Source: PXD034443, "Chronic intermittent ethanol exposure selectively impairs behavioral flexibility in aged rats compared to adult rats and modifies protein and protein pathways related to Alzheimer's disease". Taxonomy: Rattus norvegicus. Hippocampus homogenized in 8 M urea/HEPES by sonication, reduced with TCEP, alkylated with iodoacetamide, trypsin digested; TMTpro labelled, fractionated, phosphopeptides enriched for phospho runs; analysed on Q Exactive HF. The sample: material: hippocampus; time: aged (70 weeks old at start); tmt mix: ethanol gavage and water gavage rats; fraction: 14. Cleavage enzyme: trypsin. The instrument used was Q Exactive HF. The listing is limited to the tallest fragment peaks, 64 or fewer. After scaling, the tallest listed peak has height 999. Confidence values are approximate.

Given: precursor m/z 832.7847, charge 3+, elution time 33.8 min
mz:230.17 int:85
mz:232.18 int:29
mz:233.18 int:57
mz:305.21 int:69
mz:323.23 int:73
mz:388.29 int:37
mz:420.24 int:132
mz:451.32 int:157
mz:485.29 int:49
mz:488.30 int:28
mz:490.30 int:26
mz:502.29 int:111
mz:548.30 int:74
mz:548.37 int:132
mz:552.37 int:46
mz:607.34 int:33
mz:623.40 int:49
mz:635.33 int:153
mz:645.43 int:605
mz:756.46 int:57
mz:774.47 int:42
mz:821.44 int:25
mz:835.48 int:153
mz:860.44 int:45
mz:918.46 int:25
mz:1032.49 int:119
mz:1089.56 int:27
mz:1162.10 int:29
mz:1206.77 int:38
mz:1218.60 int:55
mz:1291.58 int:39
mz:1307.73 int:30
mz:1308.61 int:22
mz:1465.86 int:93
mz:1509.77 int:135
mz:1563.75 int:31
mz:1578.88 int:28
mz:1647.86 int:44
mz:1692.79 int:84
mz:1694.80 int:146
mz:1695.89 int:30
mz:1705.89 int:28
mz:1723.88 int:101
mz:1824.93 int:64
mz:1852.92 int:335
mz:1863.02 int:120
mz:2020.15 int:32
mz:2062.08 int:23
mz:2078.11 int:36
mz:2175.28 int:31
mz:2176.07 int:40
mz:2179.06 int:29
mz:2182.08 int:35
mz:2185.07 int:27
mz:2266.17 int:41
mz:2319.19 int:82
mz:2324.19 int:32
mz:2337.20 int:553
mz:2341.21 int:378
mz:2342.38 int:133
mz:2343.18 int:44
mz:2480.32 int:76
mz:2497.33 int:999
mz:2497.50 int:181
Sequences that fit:
  [TMTpro]-DQSPQGDEEK[TMTpro]EPPK[TMTpro] 99%
Formula: C89[13C]21H177N21[15N]6O37
Monoisotopic mass: 2495.3325 Da
Precursor error: -0.1 ppm
Intensity explained: 25%
Bonds covered: 10 of 13
Protein match: KN motif and ankyrin repeat domains 4 (Kank4, D4A6X3)
Location: 18-31
Residues the ladder does not order: P4-Q5, G6-D7
Peak labels:
mz:230.17 int:85 (?)
mz:232.18 int:29 (?)
mz:233.18 int:57 (?)
mz:305.21 int:69 (whole tag)
mz:323.23 int:73 (?)
mz:388.29 int:37 (?)
mz:420.24 int:132 (b1+)
mz:451.32 int:157 (y1+)
mz:485.29 int:49 (?)
mz:488.30 int:28 (?)
mz:490.30 int:26 (?)
mz:502.29 int:111 (?)
mz:548.30 int:74 (b2+)
mz:548.37 int:132 (y2+)
mz:552.37 int:46 (?)
mz:607.34 int:33 (a3+)
mz:623.40 int:49 (?)
mz:635.33 int:153 (b3+)
mz:645.43 int:605 (y3+)
mz:756.46 int:57 (y4-H2O+)
mz:774.47 int:42 (y4+)
mz:821.44 int:25 (?)
mz:835.48 int:153 (?)
mz:860.44 int:45 (b5+)
mz:918.46 int:25 (?)
mz:1032.49 int:119 (b7+)
mz:1089.56 int:27 (?)
mz:1162.10 int:29 (?)
mz:1206.77 int:38 (y5+)
mz:1218.60 int:55 (?)
mz:1291.58 int:39 (?)
mz:1307.73 int:30 (?)
mz:1308.61 int:22 (?)
mz:1465.86 int:93 (?)
mz:1509.77 int:135 (?)
mz:1563.75 int:31 (?)
mz:1578.88 int:28 (?)
mz:1647.86 int:44 (?)
mz:1692.79 int:84 (?)
mz:1694.80 int:146 (?)
mz:1695.89 int:30 (?)
mz:1705.89 int:28 (?)
mz:1723.88 int:101 (?)
mz:1824.93 int:64 (?)
mz:1852.92 int:335 (?)
mz:1863.02 int:120 (?)
mz:2020.15 int:32 (?)
mz:2062.08 int:23 (?)
mz:2078.11 int:36 (?)
mz:2175.28 int:31 (?)
mz:2176.07 int:40 (?)
mz:2179.06 int:29 (?)
mz:2182.08 int:35 (?)
mz:2185.07 int:27 (?)
mz:2266.17 int:41 (?)
mz:2319.19 int:82 (?)
mz:2324.19 int:32 (?)
mz:2337.20 int:553 (?)
mz:2341.21 int:378 (?)
mz:2342.38 int:133 (?)
mz:2343.18 int:44 (?)
mz:2480.32 int:76 (?)
mz:2497.33 int:999 (?)
mz:2497.50 int:181 (?)